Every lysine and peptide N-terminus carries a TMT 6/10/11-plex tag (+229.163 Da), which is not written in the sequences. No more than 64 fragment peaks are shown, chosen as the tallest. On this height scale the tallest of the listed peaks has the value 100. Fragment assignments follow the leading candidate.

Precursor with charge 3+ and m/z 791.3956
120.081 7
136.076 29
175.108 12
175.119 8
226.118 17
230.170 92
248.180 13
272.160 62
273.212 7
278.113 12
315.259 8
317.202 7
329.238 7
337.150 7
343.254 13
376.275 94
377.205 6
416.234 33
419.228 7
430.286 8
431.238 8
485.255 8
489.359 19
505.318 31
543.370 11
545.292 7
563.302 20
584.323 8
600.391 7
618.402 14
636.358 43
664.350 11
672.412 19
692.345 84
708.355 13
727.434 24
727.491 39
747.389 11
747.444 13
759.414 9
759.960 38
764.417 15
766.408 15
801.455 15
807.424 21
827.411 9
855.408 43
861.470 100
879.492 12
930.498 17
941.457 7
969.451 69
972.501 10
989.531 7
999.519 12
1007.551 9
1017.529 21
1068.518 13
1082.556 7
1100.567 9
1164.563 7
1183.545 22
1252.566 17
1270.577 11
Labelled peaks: y_1+ at 376.28, y_2+ at 505.32, y_3+ at 636.36, y_4+ at 764.42, y_5+ at 861.47, y_5++ at 431.24, y_6+ at 989.53, b_2+ at 416.23, b_3+ at 563.30, b_4+ at 692.35, b_5+ at 855.41, b_6+ at 969.45, b_7+ at 1068.52, b_8+ at 1183.55, b_9+ at 1270.58, y_4-NH3+ at 747.39, y_6-NH3+ at 972.50, b_3-H2O+ at 545.29, b_9-H2O+ at 1252.57, a_1+ at 273.21, a_4+ at 664.35, a_5+ at 827.41, a_6+ at 941.46, int. QP at 226.12, int. YN at 278.11, immonium F at 120.08, immonium Y at 136.08, tag ion at 230.17
Candidate: ADFEYNVDSLQPQMEK, highly likely, 90%
Modified residues: only the fixed ones | Monoisotopic mass: 2371.1772 Da | Precursor error: -5.1 ppm | Explained intensity: 61% | Bond coverage: 14 of 15 | From protein: Pre-mRNA-processing factor 39 (Prp39, Q7KRW8) | Location: 164-179 | Neutral mass: 2371.165 Da

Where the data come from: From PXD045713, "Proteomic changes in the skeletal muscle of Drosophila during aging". The origin of the sample is Drosophila melanogaster. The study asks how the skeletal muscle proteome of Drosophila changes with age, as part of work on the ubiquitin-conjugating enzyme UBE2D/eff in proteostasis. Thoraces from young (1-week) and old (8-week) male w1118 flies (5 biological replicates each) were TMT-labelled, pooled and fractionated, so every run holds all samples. Conditions of this sample: run type: fraction series; strain: w1118; material: thorax (skeletal muscle), male; mixed conditions: age 1 week and 8 weeks; fraction: 9. Digestion enzyme: trypsin. How were the spectra acquired? On Orbitrap Fusion, using HCD.